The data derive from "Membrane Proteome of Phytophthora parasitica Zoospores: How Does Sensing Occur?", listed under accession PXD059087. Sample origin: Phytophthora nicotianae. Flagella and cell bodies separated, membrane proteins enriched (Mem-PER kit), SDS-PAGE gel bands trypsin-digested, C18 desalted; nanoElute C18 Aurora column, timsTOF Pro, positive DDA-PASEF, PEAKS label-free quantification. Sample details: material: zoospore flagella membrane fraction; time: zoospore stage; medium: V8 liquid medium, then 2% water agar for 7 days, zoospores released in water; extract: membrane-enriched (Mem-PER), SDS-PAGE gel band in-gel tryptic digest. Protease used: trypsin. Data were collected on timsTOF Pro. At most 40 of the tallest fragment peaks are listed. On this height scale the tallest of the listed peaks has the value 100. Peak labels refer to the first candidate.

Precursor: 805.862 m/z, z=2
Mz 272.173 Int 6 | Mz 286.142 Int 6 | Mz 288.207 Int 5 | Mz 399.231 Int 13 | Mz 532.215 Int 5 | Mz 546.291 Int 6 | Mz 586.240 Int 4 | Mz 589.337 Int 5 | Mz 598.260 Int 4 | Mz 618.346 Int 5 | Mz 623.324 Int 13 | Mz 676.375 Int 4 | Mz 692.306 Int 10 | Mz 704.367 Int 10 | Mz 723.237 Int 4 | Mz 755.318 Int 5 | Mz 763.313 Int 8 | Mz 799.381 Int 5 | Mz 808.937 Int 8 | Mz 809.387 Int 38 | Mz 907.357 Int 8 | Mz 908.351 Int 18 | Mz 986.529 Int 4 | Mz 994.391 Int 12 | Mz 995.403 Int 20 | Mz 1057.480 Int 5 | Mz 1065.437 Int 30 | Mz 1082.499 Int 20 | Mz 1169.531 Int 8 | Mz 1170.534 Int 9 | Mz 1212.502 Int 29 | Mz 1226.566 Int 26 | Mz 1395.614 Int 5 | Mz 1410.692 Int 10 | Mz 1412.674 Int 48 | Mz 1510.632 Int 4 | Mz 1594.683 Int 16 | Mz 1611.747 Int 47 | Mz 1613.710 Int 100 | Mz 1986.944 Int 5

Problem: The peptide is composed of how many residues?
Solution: The peptide has 15 residues.

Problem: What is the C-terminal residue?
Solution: Arginine, symbol R.

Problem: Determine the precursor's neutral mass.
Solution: Taking the proton mass 1.00728 off the m/z and then multiplying by 2 gives 1609.709 Da.

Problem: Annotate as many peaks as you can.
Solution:
* 1065.437 = y10
* 1212.502 = y11
* 399.231 = b4
* 994.391 = y9
* 704.367 = b7
* 907.357 = y8
* 763.313 = y6
* 286.142 = b3
* 272.173 = y2
* 546.291 = b5
* 676.375 = a7
* 586.240 = y5-NH3

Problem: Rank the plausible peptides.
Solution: DLGIFASGSC(+57.02)TDDPR
Probability correct: 99%

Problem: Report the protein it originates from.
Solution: Uncharacterized protein (L914_08419, W2NDP1), residues 67 to 81; number of other genes with the same peptide: 2.